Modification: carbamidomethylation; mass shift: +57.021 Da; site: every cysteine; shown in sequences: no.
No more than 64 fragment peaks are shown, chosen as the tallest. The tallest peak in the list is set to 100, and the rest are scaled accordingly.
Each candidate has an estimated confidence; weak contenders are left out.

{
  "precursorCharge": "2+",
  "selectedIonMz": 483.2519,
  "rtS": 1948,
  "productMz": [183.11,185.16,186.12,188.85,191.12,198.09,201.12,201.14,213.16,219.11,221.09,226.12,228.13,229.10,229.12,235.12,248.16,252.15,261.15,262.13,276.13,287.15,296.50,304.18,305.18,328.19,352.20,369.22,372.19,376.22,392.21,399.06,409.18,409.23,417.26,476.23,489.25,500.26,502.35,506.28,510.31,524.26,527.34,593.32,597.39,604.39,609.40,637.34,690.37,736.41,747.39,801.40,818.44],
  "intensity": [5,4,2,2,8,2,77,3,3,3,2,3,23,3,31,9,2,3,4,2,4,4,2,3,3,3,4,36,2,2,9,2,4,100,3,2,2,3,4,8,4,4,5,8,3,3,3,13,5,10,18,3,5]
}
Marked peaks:
m/z 369.22: y3
m/z 506.28: y4
m/z 593.32: y5
m/z 690.37: y6
m/z 747.39: y7
m/z 818.44: y8
m/z 219.11: b2
m/z 276.13: b3
m/z 352.20: y3-17
m/z 489.25: y4-17
m/z 801.40: y8-17
m/z 191.12: a2
m/z 226.12: internal AGP
Putative IDs:
1. FAGPSHPPR, 99%
Bond coverage: 6 of 8
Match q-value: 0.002
Termini: one end was not made by the enzyme
Order not shown by the fragments: P7-R9

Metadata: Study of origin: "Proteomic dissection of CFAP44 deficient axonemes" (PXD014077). The biological material was derived from Leishmania mexicana MHOM/GT/2001/U1103. Promastigotes extracted with 1% octylglucoside, then 1M NaCl; flagellar skeletons purified by sucrose gradient centrifugation; FASP tryptic digestion; LC-MS/MS on Q Exactive; label-free quantitation (SINQ). Conditions of this sample: strain: MHOM/GT/2001/U1103 Cas9 T7; material: flagellar skeletons (axonemes) of promastigotes; genotype: parental (Cas9 T7); extract: detergent- and salt-insoluble flagellar skeleton fraction. The digesting enzyme was trypsin. How were the spectra acquired? On Q Exactive, using HCD.